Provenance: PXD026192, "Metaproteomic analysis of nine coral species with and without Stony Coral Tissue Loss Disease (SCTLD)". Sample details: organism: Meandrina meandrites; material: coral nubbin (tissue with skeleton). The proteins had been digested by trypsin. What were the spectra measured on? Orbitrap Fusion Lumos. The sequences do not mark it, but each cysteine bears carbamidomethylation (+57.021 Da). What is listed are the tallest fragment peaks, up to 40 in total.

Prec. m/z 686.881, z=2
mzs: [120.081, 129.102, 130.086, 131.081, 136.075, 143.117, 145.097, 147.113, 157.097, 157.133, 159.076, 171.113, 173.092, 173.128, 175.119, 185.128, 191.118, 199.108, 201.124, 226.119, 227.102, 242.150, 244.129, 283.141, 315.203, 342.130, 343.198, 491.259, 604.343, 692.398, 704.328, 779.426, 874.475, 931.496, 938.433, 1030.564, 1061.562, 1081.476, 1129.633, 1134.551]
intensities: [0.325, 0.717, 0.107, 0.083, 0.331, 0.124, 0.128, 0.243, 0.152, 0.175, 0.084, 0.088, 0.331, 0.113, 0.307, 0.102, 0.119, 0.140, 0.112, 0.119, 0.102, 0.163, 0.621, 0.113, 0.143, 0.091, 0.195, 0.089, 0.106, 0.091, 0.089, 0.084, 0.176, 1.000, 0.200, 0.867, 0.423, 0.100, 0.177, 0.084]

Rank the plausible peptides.
1. TAAVVGGNVLTSQR (prob. 99%)

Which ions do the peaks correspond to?
y1 175.119
y4 491.259
y5 604.343
y8 874.475
y9 931.496
y10 1030.564
y11 1129.633
b2 173.092
b3 244.129
b4 343.198
b3-H2O 226.119
a2 145.097
a4 315.203
internal VG-CO 129.102
internal AV-CO 143.117
internal VG 157.097
internal AV 171.113
internal AAV 242.150

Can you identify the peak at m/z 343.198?
The peak at m/z 343.198 is b4: the first 4 residues (TAAV), charge 1+.